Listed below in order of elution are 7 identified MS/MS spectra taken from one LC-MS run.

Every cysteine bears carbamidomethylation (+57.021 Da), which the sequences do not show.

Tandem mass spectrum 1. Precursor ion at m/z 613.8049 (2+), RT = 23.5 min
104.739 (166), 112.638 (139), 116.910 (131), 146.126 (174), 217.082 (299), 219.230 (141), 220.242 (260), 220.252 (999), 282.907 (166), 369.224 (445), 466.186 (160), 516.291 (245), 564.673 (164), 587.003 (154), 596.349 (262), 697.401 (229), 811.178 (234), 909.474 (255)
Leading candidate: TDTPDTGAVPPR [strong]
Chemical formula: C51H83N15O20 | Monoisotopic mass: 1225.5939 Da | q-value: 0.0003 | Precursor neutral mass: 1225.595 Da
Marked peaks: 217.082 [b2+] | 369.224 [y3+] | 596.349 [y6+] | 697.401 [y7+] | 909.474 [y9+]

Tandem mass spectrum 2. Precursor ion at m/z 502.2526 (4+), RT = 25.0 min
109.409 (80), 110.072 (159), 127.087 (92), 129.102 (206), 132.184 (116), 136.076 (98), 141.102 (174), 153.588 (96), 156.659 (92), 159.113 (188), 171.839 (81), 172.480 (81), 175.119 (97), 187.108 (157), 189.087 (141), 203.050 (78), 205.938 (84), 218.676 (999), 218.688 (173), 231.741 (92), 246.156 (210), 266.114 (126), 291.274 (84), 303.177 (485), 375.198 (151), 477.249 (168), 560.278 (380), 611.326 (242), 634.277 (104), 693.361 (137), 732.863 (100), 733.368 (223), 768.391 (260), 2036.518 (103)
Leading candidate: VSEGPAGADGRPVGSHLDQR as its M+1 isotope [strong]
Chemical formula: C82H133N29O30 | Monoisotopic mass: 2003.9773 Da | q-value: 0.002 | Precursor neutral mass: 2004.981 Da (M+1 peak)
Marked peaks: 110.072 [immonium H] | 159.113 [a2+] | 175.119 [y1+] | 187.108 [b2+] | 303.177 [y2+] | 611.326 [y11++] | 732.863 [y14++] | 733.368 [y14++ isotope] | 768.391 [y15++]

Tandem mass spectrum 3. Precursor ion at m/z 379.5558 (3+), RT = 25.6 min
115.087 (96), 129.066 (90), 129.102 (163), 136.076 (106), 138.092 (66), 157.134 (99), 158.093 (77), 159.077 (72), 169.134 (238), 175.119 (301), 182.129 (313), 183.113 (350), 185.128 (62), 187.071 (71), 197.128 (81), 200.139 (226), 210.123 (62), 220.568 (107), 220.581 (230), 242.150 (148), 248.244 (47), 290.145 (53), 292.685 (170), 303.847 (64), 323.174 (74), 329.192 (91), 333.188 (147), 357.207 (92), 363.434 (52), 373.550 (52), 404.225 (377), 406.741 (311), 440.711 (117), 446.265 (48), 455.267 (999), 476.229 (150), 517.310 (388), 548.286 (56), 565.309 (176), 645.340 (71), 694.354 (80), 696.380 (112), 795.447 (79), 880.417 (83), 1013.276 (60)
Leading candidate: QVPVEVRPGR [very strong]
Chemical formula: C49H85N17O14 | Monoisotopic mass: 1135.6462 Da | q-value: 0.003 | Precursor neutral mass: 1135.646 Da
Marked peaks: 158.093 [y1-NH3+] | 175.119 [y1+] | 200.139 [a2+] | 210.123 [b2-H2O+] | 292.685 [y5++] | 303.847 [y8+++] | 329.192 [y3+] | 357.207 [y6++] | 373.550 [precursor-H2O+++] | 406.741 [y7++] | 446.265 [y8-H2O++] | 455.267 [y8++] | 696.380 [y6-NH3+] | 795.447 [y7-NH3+]

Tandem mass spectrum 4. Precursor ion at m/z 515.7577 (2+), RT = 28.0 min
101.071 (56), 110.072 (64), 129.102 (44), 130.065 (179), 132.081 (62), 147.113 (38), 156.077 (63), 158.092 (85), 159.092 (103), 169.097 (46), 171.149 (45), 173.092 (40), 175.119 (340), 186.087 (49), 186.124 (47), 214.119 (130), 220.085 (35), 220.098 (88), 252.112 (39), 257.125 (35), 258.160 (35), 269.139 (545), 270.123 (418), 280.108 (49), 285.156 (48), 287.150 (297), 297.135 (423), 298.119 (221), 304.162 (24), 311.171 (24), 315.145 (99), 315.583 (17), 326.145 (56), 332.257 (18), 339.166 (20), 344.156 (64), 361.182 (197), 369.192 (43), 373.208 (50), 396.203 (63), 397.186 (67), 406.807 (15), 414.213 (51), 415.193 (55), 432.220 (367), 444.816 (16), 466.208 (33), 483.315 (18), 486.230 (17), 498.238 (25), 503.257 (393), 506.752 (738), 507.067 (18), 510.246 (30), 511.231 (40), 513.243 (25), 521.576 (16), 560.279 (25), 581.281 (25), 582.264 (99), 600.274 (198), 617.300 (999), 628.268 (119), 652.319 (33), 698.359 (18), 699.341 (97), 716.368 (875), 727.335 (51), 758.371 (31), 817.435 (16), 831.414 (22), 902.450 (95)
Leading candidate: QWVNAAGER [very strong]
Chemical formula: C44H67N15O14 | Monoisotopic mass: 1029.4992 Da | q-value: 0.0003 | Precursor neutral mass: 1029.501 Da
Marked peaks: 101.071 [a1+] | 158.092 [y1-NH3+] | 159.092 [immonium W] | 175.119 [y1+] | 186.087 [internal NA] | 186.124 [internal VN-CO] | 214.119 [internal VN] | 257.125 [internal NAA] | 285.156 [internal VNA] | 287.150 [a2+] | 297.135 [b2-H2O+] | 298.119 [b2-NH3+] | 304.162 [y2+] | 315.145 [b2+] | 344.156 [y3-NH3+] | 361.182 [y3+] | 396.203 [b3-H2O+] | 397.186 [b3-NH3+] | 414.213 [b3+] | 415.193 [y4-NH3+] | 432.220 [y4+] | 486.230 [y5-NH3+] | 503.257 [y5+] | 506.752 [precursor-H2O++] | 510.246 [b4-H2O+] | 511.231 [b4-NH3+] | 581.281 [b5-H2O+] | 582.264 [b5-NH3+] | 600.274 [y6-NH3+] | 617.300 [y6+] | 652.319 [b6-H2O+] | 698.359 [y7-H2O+] | 699.341 [y7-NH3+] | 716.368 [y7+] | 902.450 [y8+]

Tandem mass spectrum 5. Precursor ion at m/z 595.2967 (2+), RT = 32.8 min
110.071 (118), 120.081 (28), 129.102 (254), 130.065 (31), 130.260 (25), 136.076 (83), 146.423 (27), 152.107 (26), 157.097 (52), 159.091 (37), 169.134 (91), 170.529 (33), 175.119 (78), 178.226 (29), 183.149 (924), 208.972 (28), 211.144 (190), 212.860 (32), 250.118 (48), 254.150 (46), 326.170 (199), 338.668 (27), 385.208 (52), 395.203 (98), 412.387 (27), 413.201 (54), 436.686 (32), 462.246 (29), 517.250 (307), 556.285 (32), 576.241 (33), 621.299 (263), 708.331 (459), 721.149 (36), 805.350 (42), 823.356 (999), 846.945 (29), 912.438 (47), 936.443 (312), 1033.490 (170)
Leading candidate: GVPIDSPEGYR [very strong]
Chemical formula: C52H80N14O18 | Monoisotopic mass: 1188.5775 Da | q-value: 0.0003 | Precursor neutral mass: 1188.579 Da
Marked peaks: 129.102 [a2+] | 136.076 [immonium Y] | 157.097 [b2+] | 175.119 [y1+] | 183.149 [internal PI-CO] | 211.144 [internal PI] | 254.150 [b3+] | 326.170 [internal PID] | 395.203 [y3+] | 413.201 [internal PIDS] | 517.250 [y9++] | 621.299 [y5+] | 708.331 [y6+] | 805.350 [y7-H2O+] | 823.356 [y7+] | 936.443 [y8+] | 1033.490 [y9+]

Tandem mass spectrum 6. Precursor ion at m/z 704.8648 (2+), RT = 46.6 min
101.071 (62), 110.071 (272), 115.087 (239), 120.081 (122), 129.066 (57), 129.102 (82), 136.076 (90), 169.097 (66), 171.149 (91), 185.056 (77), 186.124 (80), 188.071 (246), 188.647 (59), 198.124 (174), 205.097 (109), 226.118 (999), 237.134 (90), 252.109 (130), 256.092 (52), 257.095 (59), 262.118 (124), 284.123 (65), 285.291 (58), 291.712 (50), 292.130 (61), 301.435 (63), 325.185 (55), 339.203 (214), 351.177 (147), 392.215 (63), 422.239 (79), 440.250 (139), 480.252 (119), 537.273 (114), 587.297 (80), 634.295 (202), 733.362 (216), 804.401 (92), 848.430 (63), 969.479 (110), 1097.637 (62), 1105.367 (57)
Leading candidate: PQLTPADVHNVAF [very strong]
Chemical formula: C64H97N17O19 | Monoisotopic mass: 1407.7147 Da | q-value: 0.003 | Precursor neutral mass: 1407.715 Da
Marked peaks: 101.071 [immonium Q] | 110.071 [immonium H] | 120.081 [immonium F] | 169.097 [internal PA] | 198.124 [a2+] | 226.118 [b2+] | 237.134 [internal VH] | 252.109 [internal HN] | 284.123 [internal PAD] | 339.203 [b3+] | 351.177 [internal VHN] | 422.239 [b4-H2O+] | 440.250 [b4+] | 480.252 [b9++] | 537.273 [b10++] | 587.297 [y5+] | 634.295 [internal PADVHN] | 969.479 [y9+]

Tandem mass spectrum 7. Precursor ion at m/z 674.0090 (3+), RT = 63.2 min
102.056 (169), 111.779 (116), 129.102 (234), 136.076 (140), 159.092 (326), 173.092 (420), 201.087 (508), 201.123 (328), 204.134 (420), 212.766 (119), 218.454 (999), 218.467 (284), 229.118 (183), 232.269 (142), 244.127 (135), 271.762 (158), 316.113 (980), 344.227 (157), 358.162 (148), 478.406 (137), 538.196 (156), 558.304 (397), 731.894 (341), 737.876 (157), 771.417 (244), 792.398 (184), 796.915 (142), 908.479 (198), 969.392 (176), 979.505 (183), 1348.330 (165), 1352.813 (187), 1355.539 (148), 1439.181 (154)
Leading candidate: AEDIELALDAAHAAAPAWGK [strong]
Chemical formula: C90H138N24O29 | Monoisotopic mass: 2019.0062 Da | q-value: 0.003 | Precursor neutral mass: 2019.005 Da
Marked peaks: 102.056 [immonium E] | 129.102 [y1-H2O+] | 159.092 [immonium W] | 173.092 [a2+] | 201.087 [b2+] | 201.123 [internal DI-CO] | 204.134 [y2+] | 229.118 [internal DI] | 316.113 [b3+] | 358.162 [internal EDI] | 558.304 [y5+] | 731.894 [y15++] | 771.417 [y8+] | 908.479 [y9+] | 979.505 [y10+]

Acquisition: Digestion of the proteins employed trypsin. Fragmentation was carried out by HCD, with Q Exactive as the instrument.